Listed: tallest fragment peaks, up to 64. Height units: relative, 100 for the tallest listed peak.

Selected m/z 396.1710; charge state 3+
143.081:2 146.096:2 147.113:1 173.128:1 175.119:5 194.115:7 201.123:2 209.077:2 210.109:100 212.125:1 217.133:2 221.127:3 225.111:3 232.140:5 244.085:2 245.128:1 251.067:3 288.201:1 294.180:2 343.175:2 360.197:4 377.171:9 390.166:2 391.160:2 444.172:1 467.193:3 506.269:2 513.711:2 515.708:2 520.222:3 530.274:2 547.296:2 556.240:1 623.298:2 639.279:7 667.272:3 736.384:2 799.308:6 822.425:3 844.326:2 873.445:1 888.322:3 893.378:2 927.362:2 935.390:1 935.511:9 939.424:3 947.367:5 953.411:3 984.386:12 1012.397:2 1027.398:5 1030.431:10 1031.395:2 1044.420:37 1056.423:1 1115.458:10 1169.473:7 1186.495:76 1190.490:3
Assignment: AAPFLEC[+57.0215]QGR + a calcium ion in place of two protons (+37.947 Da) (site open)
Chance of being right: 90%
Runners-up: none found
From protein: Collagen alpha-4(IV) chain (COL4A4, P53420)
Peaks accounted for: y1 (175.119), y2 (232.140), y3 (360.197), y7 (947.367), y8 (1044.420), y9 (1115.458), b2 (143.081), b6 (667.272), y3-17 (343.175), y8-17 (1027.398), y8-18^2 (513.711), a6 (639.279), p-18^3 (390.166), p (1186.495)

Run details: Origin (species): Homo sapiens. Protein cleavage by trypsin. What were the spectra measured on? Q Exactive.